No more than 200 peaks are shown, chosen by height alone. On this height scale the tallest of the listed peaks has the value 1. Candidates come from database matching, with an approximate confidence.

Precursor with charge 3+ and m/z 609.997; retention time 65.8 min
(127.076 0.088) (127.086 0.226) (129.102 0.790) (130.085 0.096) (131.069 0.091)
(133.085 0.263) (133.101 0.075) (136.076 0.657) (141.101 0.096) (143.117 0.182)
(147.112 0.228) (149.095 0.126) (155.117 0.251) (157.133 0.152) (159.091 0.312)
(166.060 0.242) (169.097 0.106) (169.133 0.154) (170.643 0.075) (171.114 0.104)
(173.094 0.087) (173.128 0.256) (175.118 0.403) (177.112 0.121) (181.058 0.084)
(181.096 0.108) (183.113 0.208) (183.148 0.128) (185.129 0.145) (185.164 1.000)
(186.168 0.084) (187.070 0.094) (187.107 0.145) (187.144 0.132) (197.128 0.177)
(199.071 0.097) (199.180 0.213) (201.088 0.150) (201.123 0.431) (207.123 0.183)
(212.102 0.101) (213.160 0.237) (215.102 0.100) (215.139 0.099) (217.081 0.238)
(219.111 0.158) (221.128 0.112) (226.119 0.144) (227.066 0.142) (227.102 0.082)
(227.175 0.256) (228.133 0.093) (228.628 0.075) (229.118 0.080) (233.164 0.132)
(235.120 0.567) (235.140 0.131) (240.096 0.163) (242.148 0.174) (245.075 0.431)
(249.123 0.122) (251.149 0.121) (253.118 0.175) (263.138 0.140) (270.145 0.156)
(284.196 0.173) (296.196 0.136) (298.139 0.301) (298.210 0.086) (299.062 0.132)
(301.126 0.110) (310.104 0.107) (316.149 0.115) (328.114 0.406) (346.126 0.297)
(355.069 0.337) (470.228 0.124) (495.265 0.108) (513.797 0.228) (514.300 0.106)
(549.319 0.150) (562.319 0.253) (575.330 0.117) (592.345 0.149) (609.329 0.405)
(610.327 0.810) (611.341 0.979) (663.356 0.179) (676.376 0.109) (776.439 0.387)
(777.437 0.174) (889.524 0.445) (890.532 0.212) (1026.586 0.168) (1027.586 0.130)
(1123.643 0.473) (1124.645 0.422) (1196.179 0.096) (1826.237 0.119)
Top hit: IVDETFPHLLNIFNR 99%
Formula: C85H130N22O23
Monoisotopic mass: 1826.9679 Da
Matched intensity: 28%
Cleavages seen: 8 of 14
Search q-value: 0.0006
Interpreted peaks: 175.118 y_1 +R; 549.319 y_4 +IFN; 663.356 y_5 +N; 776.439 y_6 +L; 889.524 y_7 +L; 1026.586 y_8 +H; 513.797 y_8²⁺; 1123.643 y_9 +P; 562.319 y_9²⁺; 213.160 b_2 +IV; 470.228 b_8²⁺; 185.164 a_2; 328.114 int. DET-H2O; 346.126 int. DET; 575.330 int. PHLLN; 186.168 a_2+i; 514.300 y_8²⁺+i; 777.437 y_6+i; 890.532 y_7+i; 1027.586 y_8+i; 1124.645 y_9+i

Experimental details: Protease for the digest: trypsin. How were the ions fragmented? By HCD.